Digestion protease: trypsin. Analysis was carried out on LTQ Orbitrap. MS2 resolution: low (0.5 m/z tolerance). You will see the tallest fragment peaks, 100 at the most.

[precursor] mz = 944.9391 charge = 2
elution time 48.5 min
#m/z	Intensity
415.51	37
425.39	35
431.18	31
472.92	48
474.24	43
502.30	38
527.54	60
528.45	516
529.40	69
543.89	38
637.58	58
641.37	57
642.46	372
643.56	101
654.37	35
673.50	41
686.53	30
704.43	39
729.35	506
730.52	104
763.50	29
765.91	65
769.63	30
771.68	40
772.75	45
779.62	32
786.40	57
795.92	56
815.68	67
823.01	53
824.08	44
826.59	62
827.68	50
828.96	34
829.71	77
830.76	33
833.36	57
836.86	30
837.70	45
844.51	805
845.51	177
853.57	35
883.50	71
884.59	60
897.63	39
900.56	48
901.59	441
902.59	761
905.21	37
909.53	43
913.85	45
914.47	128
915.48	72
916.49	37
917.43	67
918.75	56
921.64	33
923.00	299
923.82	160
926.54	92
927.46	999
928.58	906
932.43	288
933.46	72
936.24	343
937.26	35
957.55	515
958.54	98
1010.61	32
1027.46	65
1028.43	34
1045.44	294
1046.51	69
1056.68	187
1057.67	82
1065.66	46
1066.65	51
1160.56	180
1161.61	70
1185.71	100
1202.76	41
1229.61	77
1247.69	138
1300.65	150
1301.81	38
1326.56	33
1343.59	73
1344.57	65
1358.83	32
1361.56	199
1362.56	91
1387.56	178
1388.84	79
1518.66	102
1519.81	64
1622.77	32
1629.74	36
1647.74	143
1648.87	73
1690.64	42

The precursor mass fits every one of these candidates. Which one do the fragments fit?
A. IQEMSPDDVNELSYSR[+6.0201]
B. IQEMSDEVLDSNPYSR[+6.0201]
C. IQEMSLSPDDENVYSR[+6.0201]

Answer: B
Matching b and y ions: 9 for A, 21 for B and 7 for C.

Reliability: almost certain
Peak assignments: [(431.18, "y3"), (474.24, "a4"), (502.30, "b4"), (528.45, "y4"), (529.40, "y4 iso1"), (642.46, "y5"), (643.56, "y5 iso1"), (704.43, "b6"), (729.35, "y6"), (730.52, "y6 iso1"), (833.36, "b7"), (844.51, "y7"), (845.51, "y7 iso1"), (914.47, "b8-H2O"), (932.43, "b8"), (933.46, "b8 iso1"), (936.24, "precursor-H2O++"), (957.55, "y8"), (958.54, "y8 iso1"), (1027.46, "b9-H2O"), (1045.44, "b9"), (1046.51, "b9 iso1"), (1056.68, "y9"), (1057.67, "y9 iso1"), (1160.56, "b10"), (1161.61, "b10 iso1"), (1185.71, "y10"), (1229.61, "b11-H2O"), (1247.69, "b11"), (1300.65, "y11"), (1301.81, "y11 iso1"), (1343.59, "b12-H2O"), (1361.56, "b12"), (1362.56, "b12 iso1"), (1387.56, "y12"), (1518.66, "y13"), (1519.81, "y13 iso1"), (1629.74, "y14-H2O"), (1647.74, "y14"), (1648.87, "y14 iso1")]